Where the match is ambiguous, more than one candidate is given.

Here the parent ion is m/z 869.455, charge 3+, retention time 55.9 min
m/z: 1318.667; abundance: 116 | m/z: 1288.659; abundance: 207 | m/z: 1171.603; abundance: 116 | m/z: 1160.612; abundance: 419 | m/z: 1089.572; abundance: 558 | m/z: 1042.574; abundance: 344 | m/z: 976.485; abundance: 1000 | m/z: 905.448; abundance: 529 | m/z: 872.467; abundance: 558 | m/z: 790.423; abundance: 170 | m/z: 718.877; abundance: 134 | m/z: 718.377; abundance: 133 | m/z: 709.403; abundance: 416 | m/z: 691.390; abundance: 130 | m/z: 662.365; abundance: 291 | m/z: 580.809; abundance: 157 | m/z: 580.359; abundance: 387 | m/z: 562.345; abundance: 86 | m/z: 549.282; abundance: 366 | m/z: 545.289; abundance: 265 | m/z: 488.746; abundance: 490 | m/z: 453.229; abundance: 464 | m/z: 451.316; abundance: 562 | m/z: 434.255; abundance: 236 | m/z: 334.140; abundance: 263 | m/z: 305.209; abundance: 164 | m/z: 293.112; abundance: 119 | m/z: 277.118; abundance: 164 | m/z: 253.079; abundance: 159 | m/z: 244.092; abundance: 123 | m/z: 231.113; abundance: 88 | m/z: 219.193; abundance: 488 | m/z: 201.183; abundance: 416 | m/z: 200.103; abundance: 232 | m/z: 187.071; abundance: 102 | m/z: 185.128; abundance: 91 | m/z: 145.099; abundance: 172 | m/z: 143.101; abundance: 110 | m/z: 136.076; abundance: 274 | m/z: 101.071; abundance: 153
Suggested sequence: (itraq8)-EDLQDALAQFEGLYEEK(itraq8) (confident)
Mods: an iTRAQ 8-plex tag on the N-terminus and an iTRAQ 8-plex tag on K17 | Elemental formula: C102[13C]14H180N26[15N]2O39 | Backbone bonds with an ion: 15 of 16 | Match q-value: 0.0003 | Observed mass: 2605.343 Da | Order not shown by the fragments: G12-L13
Assigned peaks: 976.485 b6, 451.316 y1, 1089.572 b7, 872.467 y4, 905.448 b5, 1160.612 b8, 709.403 y3, 580.359 y2, 549.282 b2, 1042.574 y6, 662.365 b3, 136.076 immonium Y, 334.140 internal FEG, 434.255 b1, 200.103 internal AQ, 1288.659 b9, 790.423 b4, 277.118 internal FE, 101.071 immonium Q, 691.390 y3-H2O, 244.092 internal QD, 293.112 internal YE, 1318.667 y8, 1171.603 y7, 187.071 internal DA, 185.128 internal AL, 562.345 y2-H2O

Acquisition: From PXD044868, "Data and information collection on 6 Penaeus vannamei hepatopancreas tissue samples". Taxonomy: Penaeus vannamei. Experimental condition: material: hepatopancreas; treatment: white spot syndrome virus infection; time: 12 h post infection. Cleavage enzyme: trypsin. The spectra were recorded on Q Exactive HF.